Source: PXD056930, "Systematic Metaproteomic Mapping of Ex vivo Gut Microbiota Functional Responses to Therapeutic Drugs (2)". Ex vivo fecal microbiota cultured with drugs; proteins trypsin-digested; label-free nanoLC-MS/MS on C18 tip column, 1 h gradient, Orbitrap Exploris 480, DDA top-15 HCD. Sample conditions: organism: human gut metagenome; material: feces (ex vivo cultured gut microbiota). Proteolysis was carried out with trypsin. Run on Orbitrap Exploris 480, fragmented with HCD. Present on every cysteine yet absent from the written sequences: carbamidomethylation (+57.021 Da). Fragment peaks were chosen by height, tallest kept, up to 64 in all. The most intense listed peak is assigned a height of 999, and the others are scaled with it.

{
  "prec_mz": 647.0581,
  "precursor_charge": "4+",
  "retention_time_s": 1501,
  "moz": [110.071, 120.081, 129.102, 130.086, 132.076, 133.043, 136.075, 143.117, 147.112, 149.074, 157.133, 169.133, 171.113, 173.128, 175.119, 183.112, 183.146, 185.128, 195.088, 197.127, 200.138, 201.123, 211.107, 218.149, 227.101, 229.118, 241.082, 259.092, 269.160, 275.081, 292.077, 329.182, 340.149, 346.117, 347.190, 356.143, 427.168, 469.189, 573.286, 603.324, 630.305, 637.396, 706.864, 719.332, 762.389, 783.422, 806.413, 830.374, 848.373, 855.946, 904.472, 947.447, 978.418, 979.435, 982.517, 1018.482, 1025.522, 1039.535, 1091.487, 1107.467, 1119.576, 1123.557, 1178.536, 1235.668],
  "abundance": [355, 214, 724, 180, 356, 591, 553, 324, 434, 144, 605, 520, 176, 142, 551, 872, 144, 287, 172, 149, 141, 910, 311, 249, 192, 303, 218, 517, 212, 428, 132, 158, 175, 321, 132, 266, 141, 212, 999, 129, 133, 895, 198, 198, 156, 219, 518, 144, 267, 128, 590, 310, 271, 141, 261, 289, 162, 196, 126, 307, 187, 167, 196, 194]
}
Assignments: 147.112 is y1 +K, 218.149 is y2 +A, 347.190 is y3 +E, 573.286 is y5 +PE, 783.422 is y7 +PI, 982.517 is y10 +GAA, 1119.576 is y11 +H, 706.864 is y14(2+) +GVH, 806.413 is y16(2+) +AQ, 855.946 is y17(2+) +V, 904.472 is y18(2+) +P, 603.324 is y18(3+), 229.118 is b2 +EV, 129.102 is y1-H2O, 130.086 is y1-NH3, 200.138 is y2-H2O, 329.182 is y3-H2O, 211.107 is b2-H2O, 340.149 is b3-H2O, 469.189 is b4-H2O, 201.123 is a2, 356.143 is int PEE, 110.071 is immonium H, 133.043 is immonium C(cam)
What it could be:
1. EVEEMCPVAQGVHHGAAPIPEEAK (0.99)
PTMs: only the fixed ones; Molecular formula: C110H173N31O37S2; Precursor error: -0.7 ppm; Cleavages seen: 12 of 23; Precursor neutral mass: 2584.203 Da